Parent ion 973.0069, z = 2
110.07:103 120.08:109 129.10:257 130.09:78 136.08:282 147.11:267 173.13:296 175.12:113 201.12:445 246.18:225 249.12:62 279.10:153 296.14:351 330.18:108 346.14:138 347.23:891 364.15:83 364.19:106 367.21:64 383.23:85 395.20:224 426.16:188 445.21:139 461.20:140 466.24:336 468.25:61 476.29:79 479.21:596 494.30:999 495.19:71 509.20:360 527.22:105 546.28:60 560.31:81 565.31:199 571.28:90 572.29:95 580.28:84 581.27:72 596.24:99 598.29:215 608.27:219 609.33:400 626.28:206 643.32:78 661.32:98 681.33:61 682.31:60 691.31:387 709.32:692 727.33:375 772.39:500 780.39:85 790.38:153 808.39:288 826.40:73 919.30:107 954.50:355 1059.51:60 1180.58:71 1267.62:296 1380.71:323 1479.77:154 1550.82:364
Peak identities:
| m/z | ion |
|---|---|
| 110.07 | imm H |
| 136.08 | imm Y |
| 175.12 | y1 |
| 296.14 | b3 |
| 364.19 | YIS internal |
| 395.20 | b4 |
| 466.24 | b5 |
| 546.28 | b11-H2O++ |
| 560.31 | y5 |
| 565.31 | b6 |
| 1180.58 | y10 |
| 1267.62 | y11 |
| 1380.71 | y12 |
| 1479.77 | y13 |
| 1550.82 | y14 |
Potential peptides:
#1 GTHVAVLSSQEYISQGLR | high, 90%
Modifications: none; Elemental formula: C84H137N25O28; Monoisotopic mass: 1944.0065 Da; Precursor mass error: -3.7 ppm; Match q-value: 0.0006; Observed mass: 1943.999 Da

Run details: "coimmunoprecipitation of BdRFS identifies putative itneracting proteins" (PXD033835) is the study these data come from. The analysed material came from Brachypodium distachyon. Recorded for this sample: material: leaf; health: healthy; extract: co-immunoprecipitation eluate, in-gel trypsin digest. Enzyme: trypsin. Instrument | Q Exactive HF. Peaks come from MaxQuant's processed lists, in which most multiply charged fragments are given as 1+.